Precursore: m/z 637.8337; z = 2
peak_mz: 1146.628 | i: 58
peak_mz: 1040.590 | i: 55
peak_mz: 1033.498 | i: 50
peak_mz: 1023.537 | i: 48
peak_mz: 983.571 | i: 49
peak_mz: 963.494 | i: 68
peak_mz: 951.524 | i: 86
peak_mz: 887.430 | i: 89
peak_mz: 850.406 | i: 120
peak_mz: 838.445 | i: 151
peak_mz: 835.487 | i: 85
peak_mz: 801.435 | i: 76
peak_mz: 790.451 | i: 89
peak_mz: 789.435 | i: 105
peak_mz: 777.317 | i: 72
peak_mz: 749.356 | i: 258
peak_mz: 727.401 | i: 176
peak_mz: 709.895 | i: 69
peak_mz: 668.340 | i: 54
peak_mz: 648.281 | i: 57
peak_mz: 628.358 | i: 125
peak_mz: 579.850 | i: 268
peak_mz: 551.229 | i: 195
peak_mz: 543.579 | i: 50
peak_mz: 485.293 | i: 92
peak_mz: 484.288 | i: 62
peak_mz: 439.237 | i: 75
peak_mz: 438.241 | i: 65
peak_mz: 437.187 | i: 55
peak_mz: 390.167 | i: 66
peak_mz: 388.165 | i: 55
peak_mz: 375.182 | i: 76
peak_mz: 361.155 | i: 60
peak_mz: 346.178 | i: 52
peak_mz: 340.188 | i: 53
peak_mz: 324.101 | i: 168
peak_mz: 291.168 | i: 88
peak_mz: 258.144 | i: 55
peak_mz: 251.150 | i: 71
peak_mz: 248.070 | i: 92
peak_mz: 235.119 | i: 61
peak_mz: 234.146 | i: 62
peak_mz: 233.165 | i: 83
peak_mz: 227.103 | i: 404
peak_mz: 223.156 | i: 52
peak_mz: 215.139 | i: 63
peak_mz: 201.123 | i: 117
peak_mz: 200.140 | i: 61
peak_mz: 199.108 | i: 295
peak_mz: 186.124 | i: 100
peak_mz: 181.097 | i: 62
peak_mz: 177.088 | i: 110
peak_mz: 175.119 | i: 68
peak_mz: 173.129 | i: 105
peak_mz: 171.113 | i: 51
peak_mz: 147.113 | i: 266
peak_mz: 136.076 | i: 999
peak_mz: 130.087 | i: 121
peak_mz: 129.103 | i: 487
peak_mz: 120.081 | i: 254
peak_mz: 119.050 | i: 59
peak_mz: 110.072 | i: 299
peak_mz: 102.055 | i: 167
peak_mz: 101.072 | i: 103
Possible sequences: {"SC[Carbamidomethyl]LLHQFIEK": 0.90}
PTMs: carbamidomethylation on C2; Formula: C57H91N15O16S; Calculated mass: 1273.6489 Da; Mass error: +3.1 ppm; Bond coverage: 4 of 9; Protein match: Ras-related protein Rab-4A (Rab4a, P56371); Position in protein: 27-36; Order not shown by the fragments: S1-C2, H5-E9
Assignments: 101.072 Imm-Q, 102.055 Imm-E, 110.072 Imm-H, 120.081 Imm-F, 129.103 y1-18, 130.087 y1-17, 147.113 y1, 248.070 b2, 258.144 y2-18, 361.155 b3, 801.435 y6

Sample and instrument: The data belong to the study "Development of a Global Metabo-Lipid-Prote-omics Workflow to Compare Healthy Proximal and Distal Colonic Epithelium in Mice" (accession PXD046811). The analysed material came from Mus musculus. Peptides were produced with trypsin as the protease. Precursors were fragmented using HCD; instrument: Q Exactive HF-X.